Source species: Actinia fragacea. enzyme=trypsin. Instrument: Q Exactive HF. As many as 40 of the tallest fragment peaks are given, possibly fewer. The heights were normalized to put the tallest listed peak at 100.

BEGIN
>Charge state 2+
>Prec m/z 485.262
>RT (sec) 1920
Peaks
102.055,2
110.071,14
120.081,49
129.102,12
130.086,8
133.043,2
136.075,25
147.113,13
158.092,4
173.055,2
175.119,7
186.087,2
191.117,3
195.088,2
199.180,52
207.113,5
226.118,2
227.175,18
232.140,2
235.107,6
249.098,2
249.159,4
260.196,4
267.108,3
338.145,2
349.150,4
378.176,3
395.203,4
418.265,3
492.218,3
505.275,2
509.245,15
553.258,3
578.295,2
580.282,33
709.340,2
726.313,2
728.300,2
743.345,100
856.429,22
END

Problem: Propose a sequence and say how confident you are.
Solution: ILYANYGR
Confidence: 0.99

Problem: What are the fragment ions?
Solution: 136.075 -> imm(Y), 158.092 -> y1-NH3, 175.119 -> y1, 186.087 -> int. AN, 199.180 -> a2, 207.113 -> int. YA-CO, 227.175 -> b2, 232.140 -> y2, 235.107 -> int. YA, 349.150 -> int. YAN, 378.176 -> y3-NH3, 395.203 -> y3, 492.218 -> y4-NH3, 509.245 -> y4, 580.282 -> y5, 726.313 -> y6-NH3, 743.345 -> y6, 856.429 -> y7

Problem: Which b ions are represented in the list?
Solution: b2.